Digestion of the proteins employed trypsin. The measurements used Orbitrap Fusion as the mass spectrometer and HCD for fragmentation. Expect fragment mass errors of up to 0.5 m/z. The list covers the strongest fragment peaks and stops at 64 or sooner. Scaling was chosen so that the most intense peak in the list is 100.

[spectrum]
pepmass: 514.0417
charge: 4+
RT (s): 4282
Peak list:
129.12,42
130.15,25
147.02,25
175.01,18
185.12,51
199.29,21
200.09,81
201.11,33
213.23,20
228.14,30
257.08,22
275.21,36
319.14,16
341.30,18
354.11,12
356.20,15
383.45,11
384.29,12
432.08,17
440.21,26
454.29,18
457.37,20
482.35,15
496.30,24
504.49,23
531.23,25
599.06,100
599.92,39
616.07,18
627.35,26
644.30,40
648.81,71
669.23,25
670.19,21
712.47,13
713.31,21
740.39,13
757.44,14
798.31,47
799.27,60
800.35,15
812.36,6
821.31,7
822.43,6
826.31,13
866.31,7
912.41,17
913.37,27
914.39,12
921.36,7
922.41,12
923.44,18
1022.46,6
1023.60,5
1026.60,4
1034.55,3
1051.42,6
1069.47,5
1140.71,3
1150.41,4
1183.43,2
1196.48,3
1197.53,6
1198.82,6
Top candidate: LVGFNLLVGGGLSIEHGN[Deamidated]KK 95%
Elemental formula: C93H153N25O27; Explained intensity: 44%; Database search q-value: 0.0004; Precursor neutral mass: 2052.138 Da; Residues whose order the peaks leave open: L1-V2, G3-N5, E15-N18
What each peak is:
ion	m/z
y1-H2O	129.12
y1	147.02
a2	185.12
b2	213.23
y2-H2O	257.08
y2	275.21
y8²⁺ or b9²⁺	457.37
b5	531.23
y12²⁺	599.06
b6-NH3	627.35
b6	644.30
y13²⁺	648.81
y6	713.31
b7-NH3	740.39
b7	757.44
y7	826.31
y8	913.37
y8+i	914.39
y18²⁺	921.36
y9	1026.60
b12	1140.71
y12	1197.53